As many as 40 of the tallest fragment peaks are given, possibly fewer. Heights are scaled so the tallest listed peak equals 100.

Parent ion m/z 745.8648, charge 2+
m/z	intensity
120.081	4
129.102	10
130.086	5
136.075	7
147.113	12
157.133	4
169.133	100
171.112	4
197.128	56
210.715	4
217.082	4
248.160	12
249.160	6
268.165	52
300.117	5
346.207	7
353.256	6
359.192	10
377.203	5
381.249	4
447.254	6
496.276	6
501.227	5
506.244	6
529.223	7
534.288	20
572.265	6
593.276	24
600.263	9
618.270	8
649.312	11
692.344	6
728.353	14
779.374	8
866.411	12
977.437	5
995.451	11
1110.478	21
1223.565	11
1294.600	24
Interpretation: PVALDESSVSEETK
Estimated confidence: 99%
Modified residues: none; Elemental formula: C62H103N15O27; Precursor error: +0.2 ppm; Explained intensity: 77%; Bonds covered: 12 of 13; Precursor neutral mass: 1489.715 Da
Peak labels: 147.113 (y(1)) | 248.160 (y(2)) | 377.203 (y(3)) | 506.244 (y(4)) | 593.276 (y(5)) | 692.344 (y(6)) | 779.374 (y(7)) | 866.411 (y(8)) | 995.451 (y(9)) | 1110.478 (y(10)) | 1223.565 (y(11)) | 1294.600 (y(12)) | 197.128 (b(2)) | 268.165 (b(3)) | 381.249 (b(4)) | 496.276 (b(5)) | 129.102 (y(1)-H2O) | 130.086 (y(1)-NH3) | 359.192 (y(3)-H2O) | 977.437 (y(9)-H2O) | 169.133 (a(2)) | 353.256 (a(4)) | 171.112 (VA internal) | 217.082 (ES internal)

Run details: The protein sample was treated with trypsin for digestion. Note that the instrument was Q Exactive HF.